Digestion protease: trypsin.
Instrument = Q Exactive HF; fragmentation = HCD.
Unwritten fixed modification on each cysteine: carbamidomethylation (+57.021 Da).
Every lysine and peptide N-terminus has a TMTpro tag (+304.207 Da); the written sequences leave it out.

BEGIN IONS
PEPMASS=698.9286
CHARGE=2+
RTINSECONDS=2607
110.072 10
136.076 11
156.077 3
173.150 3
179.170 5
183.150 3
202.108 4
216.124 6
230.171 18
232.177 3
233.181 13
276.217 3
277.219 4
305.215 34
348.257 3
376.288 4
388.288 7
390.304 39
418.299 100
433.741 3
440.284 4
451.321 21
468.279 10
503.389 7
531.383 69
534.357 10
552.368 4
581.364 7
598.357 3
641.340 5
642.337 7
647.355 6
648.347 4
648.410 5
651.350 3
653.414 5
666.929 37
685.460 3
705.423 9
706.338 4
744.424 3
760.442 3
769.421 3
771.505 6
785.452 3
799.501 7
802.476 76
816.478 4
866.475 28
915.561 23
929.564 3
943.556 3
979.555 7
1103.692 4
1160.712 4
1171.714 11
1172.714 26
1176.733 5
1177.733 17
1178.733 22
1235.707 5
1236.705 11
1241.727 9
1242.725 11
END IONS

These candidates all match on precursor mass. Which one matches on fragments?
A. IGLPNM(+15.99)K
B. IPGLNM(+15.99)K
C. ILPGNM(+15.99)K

Candidate C, ILPGNM(+15.99)K. Matches among the b and y ions: 6 for A, 6 for B and 10 for C.

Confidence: 99%
Explained peaks:
whole tag: 305.22
a(1): 390.30
b(1): 418.30
y(5)^2+: 433.74
y(1): 451.32
a(2): 503.39
b(2): 531.38
y(2)-CH4SO: 534.36
y(2): 598.36
parent-CH4SO^2+: 666.93
b(4): 685.46
y(4)-CH4SO: 705.42
y(4): 769.42
a(5): 771.51
b(5): 799.50
y(5)-CH4SO: 802.48
y(5): 866.48
y(6)-CH4SO: 915.56
y(6): 979.56